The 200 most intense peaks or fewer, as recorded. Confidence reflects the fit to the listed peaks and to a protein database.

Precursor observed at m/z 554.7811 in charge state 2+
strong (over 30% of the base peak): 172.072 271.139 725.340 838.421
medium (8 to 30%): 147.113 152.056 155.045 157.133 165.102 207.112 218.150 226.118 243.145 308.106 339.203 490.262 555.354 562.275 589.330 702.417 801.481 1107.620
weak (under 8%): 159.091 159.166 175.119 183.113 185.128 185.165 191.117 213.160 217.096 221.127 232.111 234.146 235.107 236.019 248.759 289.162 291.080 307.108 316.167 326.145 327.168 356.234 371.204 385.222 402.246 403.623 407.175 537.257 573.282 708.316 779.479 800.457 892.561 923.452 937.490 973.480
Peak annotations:
175.12 → y1 +R
289.16 → y2 +N
402.25 → y3 +L
562.28 → y4 +C(+57.02)
725.34 → y5 +Y
838.42 → y6 +L
937.49 → y7 +V
172.07 → b2 +GN
271.14 → b3 +V
385.22 → y3-NH3
708.32 → y5-NH3
155.05 → b2-NH3
243.15 → a3
185.17 → internal VL-CO
213.16 → internal VL
490.26 → internal NVLY
Interpretation: GNVLYC(+57.02)LNR
Probability correct: 0.99
Alternatives: none close
Modifications: carbamidomethylation on C6
Mass error: -1.7 ppm
Share of listed intensity explained: 56%
Cleavages seen: 7 of 8
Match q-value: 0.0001
Species: Caenorhabditis elegans
Order taken from the database: G1-N2

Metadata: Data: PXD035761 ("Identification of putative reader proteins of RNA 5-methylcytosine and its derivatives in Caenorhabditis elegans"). Sample origin: Caenorhabditis elegans. Sample conditions: material: whole worm lysate, RNA bait pulldown; time: gravid adult; medium: NGM plates with E. coli HB101. The protease here was trypsin. These spectra were measured on Q Exactive. Fragment peaks have been charge-reduced to 1+ wherever their charge could be determined.